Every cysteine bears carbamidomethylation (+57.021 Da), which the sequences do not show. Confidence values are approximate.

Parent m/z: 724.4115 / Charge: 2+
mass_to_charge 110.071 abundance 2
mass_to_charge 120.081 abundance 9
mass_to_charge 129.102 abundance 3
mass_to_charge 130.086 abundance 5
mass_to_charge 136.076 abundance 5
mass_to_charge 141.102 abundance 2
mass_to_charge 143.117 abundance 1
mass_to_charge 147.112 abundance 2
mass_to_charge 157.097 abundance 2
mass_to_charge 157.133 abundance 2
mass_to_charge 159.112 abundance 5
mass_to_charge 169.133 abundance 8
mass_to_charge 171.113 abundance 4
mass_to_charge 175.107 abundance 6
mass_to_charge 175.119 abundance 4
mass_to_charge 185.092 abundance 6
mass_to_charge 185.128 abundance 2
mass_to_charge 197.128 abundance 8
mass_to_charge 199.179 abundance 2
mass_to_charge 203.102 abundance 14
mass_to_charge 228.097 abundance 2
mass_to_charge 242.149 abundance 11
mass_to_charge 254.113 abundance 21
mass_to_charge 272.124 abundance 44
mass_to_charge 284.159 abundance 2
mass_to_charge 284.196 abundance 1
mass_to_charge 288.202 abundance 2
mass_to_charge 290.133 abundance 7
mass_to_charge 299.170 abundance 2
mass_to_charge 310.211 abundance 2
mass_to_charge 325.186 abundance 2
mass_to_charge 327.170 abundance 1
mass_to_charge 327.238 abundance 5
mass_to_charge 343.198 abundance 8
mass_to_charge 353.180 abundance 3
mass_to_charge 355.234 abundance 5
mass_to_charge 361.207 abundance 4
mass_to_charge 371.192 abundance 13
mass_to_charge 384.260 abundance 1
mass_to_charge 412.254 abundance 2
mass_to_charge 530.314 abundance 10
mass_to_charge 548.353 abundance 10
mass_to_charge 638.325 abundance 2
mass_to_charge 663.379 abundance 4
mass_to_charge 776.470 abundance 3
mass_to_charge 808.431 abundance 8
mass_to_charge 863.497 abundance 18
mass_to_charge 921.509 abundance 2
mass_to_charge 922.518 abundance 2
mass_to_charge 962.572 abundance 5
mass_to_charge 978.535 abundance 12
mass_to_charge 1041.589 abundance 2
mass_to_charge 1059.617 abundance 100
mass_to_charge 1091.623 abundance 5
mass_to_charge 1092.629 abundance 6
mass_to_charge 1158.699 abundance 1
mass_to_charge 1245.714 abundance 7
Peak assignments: 175.12: y1 +R, 288.20: y2 +I, 548.35: y4 +FL, 663.38: y5 +D, 776.47: y6 +I, 863.50: y7 +S, 962.57: y8 +V, 1059.62: y9 +P, 530.31: y9(2+), 1158.70: y10 +V, 1245.71: y11 +S, 203.10: b2 +TT, 290.13: b3 +S, 384.26: y3-NH3, 185.09: b2-H2O, 272.12: b3-H2O, 371.19: b4-H2O, 175.11: a2, 169.13: internal VP-CO, 197.13: internal VP, 284.16: internal SVP, 120.08: imm. F
Proposed peptides: {"TTSVPVSIDFLIR": 0.99}
Matched intensity: 66%
Bond coverage: 10 of 12
Precursor neutral mass: 1446.808 Da
Residues whose order the peaks leave open: F10-L11

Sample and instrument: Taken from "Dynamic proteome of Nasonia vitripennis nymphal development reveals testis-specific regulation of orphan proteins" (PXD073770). Species sampled: Nasonia vitripennis. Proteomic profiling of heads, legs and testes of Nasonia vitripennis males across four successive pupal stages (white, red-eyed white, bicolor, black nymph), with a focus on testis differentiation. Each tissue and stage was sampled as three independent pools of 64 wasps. Proteins were cut into peptides with trypsin. Acquired on Q Exactive HF.